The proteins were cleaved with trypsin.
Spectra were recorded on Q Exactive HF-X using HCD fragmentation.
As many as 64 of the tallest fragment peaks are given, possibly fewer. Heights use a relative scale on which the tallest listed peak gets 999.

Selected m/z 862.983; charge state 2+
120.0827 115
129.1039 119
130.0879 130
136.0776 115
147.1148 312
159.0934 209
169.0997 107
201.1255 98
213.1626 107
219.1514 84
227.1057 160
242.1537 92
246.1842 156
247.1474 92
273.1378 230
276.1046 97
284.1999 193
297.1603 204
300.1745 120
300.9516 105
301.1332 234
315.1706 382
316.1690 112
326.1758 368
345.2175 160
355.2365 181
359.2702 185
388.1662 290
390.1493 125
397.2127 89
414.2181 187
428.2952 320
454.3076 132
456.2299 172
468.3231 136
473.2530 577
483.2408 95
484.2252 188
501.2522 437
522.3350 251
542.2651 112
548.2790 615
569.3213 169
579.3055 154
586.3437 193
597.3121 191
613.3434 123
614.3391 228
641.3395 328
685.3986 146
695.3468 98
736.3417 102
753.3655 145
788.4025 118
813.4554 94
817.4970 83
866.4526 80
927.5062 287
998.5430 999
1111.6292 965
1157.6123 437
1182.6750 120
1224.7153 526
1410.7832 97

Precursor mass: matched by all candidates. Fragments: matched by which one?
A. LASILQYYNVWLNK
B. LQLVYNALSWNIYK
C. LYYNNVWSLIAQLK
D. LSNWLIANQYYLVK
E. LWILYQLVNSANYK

D, i.e. LSNWLIANQYYLVK. Number of matched b and y ions: 1 for A, 4 for B, 2 for C, 14 for D and 2 for E.

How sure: 0.99
Identified fragments:
998.54,y8
1111.63,y9
1224.72,y10
501.25,b4
315.17,b3
147.11,y1
388.17,internal-SNW
927.51,y7
522.34,y4
301.13,internal-NW
273.14,internal-NW-CO
614.34,b5
159.09,imm(W)
297.16,b3-H2O
586.34,a5
597.31,b5-NH3
484.23,b4-NH3
414.22,internal-NWL
359.27,y3
246.18,y2
685.40,y5
130.09,y1-NH3
300.17,internal-WL
129.10,y1-H2O
136.08,imm(Y)
213.16,internal-LV
201.13,b2
483.24,b4-H2O
813.46,y6